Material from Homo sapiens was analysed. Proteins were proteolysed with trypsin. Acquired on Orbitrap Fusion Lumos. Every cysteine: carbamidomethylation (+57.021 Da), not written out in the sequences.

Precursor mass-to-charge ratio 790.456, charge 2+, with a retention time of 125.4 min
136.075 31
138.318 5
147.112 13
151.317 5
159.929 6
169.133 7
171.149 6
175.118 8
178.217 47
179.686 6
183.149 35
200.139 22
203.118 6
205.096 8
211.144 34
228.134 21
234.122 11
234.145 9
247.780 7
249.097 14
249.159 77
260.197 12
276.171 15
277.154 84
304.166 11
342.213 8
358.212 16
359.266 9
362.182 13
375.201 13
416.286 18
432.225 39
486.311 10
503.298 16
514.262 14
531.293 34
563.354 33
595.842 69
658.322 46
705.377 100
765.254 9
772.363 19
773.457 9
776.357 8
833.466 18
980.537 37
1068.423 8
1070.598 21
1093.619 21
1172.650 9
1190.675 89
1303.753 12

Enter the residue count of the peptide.
Number of residues: 14.

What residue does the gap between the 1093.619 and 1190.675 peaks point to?
Difference 97.056, in line with proline (P) (residue mass 97.053).

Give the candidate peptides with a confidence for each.
LYLPLFKPSVSTSK (almost certain, 99%)

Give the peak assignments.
[(136.075, "Imm-Y"), (147.112, "y1"), (183.149, "int(LP-CO)"), (211.144, "int(LP)"), (234.145, "y2"), (249.159, "a2"), (276.171, "int(FK)"), (277.154, "b2"), (358.212, "int(PLF)"), (595.842, "y11(2+)"), (705.377, "y7"), (833.466, "y8"), (980.537, "y9"), (1093.619, "y10"), (1190.675, "y11"), (1303.753, "y12")]

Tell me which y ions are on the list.
y1, y2, y7, y8, y9, y10, y11 and y12.

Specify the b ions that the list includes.
b2.

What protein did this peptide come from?
Electrogenic aspartate/glutamate antiporter SLC25A13, mitochondrial (SLC25A13, Q9UJS0), residues 656 to 669.